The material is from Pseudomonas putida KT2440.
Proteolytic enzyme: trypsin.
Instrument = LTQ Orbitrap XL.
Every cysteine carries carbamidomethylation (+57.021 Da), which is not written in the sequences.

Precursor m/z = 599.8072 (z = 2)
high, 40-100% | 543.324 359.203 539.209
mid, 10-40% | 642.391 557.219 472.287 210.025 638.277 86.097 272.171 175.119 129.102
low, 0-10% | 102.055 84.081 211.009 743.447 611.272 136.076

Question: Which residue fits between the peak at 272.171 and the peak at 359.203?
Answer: The spacing comes out at 87.032. That corresponds to serine (S), residue mass 87.032.

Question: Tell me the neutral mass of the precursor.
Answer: 1197.600 Da = 2 × (m/z − 1.00728).

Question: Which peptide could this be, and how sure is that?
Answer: [-17.0265]-QTENTVAISPR
Assignment confidence: near certain, 99%

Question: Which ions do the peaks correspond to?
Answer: 86.10 -> imm L/I, 102.06 -> imm E, 175.12 -> y1, 272.17 -> y2, 359.20 -> y3, 472.29 -> y4, 539.21 -> b5-H2O, 543.32 -> y5, 557.22 -> b5, 638.28 -> b6-H2O, 642.39 -> y6, 743.45 -> y7

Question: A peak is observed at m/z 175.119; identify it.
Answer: Peak m/z 175.119 -> y1: the last residue (R), charge 1+.